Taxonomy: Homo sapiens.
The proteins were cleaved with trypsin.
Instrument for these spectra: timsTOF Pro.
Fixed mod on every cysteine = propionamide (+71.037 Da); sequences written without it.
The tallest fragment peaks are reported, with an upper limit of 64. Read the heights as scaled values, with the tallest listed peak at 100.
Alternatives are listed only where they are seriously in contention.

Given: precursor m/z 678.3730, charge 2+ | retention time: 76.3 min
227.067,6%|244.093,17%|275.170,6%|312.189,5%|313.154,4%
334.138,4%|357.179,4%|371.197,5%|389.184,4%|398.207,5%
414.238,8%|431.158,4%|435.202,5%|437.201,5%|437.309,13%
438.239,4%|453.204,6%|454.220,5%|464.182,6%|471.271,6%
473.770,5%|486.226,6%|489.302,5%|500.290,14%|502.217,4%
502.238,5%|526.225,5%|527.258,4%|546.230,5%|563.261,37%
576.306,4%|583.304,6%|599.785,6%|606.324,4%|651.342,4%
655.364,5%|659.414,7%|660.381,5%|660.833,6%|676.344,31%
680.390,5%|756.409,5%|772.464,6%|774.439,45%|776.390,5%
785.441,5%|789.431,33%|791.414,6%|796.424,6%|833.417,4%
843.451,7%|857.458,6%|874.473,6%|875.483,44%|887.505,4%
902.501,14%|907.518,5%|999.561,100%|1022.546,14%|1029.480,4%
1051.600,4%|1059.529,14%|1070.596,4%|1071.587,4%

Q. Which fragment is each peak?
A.
563.261	y4
676.344	y5 +I
789.431	y6 +I
902.501	y7 +L
999.561	y8 +P
500.290	y8 2+
244.093	b2 +DQ
357.179	b3 +L
680.390	b6 +PLI
546.230	y4-NH3
227.067	b2-NH3
437.201	b4-NH3
437.309	int LPLI

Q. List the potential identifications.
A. DQLPLIIVCDR
Posterior probability: 99%

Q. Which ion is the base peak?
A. The identity of the m/z 999.561 peak is y8: the last 8 residues (PLIIVCDR), charge 1+.

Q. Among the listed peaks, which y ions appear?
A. y4, y5, y6, y7 and y8.

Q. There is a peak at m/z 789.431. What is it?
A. The peak at m/z 789.431 comes from y6, that is, the last 6 residues (IIVCDR), charge 1+.